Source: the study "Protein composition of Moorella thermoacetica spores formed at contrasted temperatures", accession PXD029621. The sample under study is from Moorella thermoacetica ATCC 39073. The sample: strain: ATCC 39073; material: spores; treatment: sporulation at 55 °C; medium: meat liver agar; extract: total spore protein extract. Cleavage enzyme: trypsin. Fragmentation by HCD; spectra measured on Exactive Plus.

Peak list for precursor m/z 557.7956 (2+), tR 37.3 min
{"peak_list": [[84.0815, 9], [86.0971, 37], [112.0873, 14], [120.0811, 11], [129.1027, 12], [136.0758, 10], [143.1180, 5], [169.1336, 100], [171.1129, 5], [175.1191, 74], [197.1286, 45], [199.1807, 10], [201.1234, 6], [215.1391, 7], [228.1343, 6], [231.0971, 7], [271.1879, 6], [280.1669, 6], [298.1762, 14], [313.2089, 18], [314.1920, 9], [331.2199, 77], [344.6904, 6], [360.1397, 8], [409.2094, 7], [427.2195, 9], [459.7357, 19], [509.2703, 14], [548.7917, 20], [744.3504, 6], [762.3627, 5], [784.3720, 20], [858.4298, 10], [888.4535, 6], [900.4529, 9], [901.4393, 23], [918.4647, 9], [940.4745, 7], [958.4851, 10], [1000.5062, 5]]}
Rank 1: PVTEEIDRR (prob. 99%)
Error: -1.1 ppm | Neutral mass: 1113.577 Da | Peptide ends: one end was not made by the enzyme
Fragment annotation: 169.13 a2 | 331.22 y2 | 175.12 y1 | 197.13 b2 | 86.10 imm. L/I | 901.44 y7-NH3 | 548.79 parent-H2O++ | 784.37 b7 | 459.74 y7++ | 313.21 y2-H2O | 298.18 b3 | 509.27 y8++ | 112.09 imm. R-NH3 | 314.19 y2-NH3 | 427.22 b4 | 900.45 y7-H2O | 918.46 y7 | 360.14 int TEE | 231.10 int TE | 409.21 y6++ | 940.47 b8 | 344.69 y5++ | 201.12 int VT | 280.17 y4++ | 1000.51 y8-NH3